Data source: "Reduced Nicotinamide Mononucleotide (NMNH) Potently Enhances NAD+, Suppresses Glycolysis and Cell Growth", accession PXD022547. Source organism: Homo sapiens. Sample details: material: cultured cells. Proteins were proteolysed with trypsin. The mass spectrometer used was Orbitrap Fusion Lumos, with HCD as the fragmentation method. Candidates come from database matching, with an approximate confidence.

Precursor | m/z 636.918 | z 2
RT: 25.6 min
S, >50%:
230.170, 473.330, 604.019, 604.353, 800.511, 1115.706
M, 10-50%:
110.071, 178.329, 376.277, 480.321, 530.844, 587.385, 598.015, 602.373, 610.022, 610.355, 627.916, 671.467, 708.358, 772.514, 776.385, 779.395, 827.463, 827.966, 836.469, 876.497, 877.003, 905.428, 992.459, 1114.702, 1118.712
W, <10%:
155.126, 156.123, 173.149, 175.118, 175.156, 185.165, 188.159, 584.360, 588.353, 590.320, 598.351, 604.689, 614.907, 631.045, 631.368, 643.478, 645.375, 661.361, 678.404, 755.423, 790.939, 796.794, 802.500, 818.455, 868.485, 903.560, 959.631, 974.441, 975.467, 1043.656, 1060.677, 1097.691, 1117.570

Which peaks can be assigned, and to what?
a(2)+: 185.17
tag ion: 230.17
y(1)+: 376.28
y(2)+: 473.33
y(4)++: 480.32
y(5)++: 530.84
y(3)-H2O+: 584.36
y(6)++: 587.39
internal TK[TMT6plex]E: 588.35
y(3)+: 602.37
precursor-H2O++: 627.92
b(4)+: 671.47
a(5)+: 772.51
b(5)+: 800.51
y(4)+: 959.63
y(5)-NH3+: 1043.66
y(5)+: 1060.68

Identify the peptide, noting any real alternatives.
VLTK[TMT6plex]EPK[TMT6plex] (confidence 99%)